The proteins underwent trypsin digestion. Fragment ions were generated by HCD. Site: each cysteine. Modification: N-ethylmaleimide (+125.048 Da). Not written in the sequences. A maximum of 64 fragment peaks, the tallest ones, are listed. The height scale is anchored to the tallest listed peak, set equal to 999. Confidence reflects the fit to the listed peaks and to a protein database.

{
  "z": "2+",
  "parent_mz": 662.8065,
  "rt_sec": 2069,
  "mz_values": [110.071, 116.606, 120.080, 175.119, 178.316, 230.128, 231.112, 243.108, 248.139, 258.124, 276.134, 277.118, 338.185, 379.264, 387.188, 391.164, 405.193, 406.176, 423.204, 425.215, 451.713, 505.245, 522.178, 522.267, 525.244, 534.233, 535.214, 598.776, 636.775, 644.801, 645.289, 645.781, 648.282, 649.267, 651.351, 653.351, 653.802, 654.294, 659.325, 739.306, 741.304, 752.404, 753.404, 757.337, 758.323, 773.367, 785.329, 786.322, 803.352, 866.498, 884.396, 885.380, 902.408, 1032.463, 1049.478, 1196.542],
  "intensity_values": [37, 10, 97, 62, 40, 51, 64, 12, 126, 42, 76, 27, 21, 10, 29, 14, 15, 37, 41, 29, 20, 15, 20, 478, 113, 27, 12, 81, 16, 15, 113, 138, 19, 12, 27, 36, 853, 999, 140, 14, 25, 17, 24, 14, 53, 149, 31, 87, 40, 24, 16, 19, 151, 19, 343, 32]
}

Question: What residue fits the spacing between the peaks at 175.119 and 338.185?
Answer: Delta = 163.066; match: tyrosine (Y) (residue mass 163.063).

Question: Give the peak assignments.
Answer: y1 +R = 175.12, y2 +Y = 338.19, y3 +S = 425.22, y4 +P = 522.27, y5 +H = 659.33, y6 +N = 773.37, y6^2+ = 387.19, y7 +E = 902.41, y7^2+ = 451.71, y8 +F = 1049.48, y8^2+ = 525.24, y9 +F = 1196.54, y9^2+ = 598.78, b2 +QF = 276.13, b3 +F = 423.20, b6 +ENH = 803.35, y4-17 = 505.25, y7-18 = 884.40, y7-17 = 885.38, y8-17 = 1032.46, b2-18 = 258.12, b3-18 = 405.19, b3-17 = 406.18, b4-18 = 534.23, b4-17 = 535.21, b5-18 = 648.28, b5-17 = 649.27, b6-18 = 785.33, b6-17 = 786.32, a2 = 248.14, parent-18^2+ = 653.80, parent-17^2+ = 654.29, int FE = 277.12, int FEN = 391.16, immonium H = 110.07, immonium F = 120.08

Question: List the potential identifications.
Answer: QFFENHPSYR (confidence 99%)

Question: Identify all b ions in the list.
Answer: b2, b3 and b6.

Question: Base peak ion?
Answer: At m/z 654.294 the ion is parent-17^2+, which denotes the whole peptide after loss of ammonia.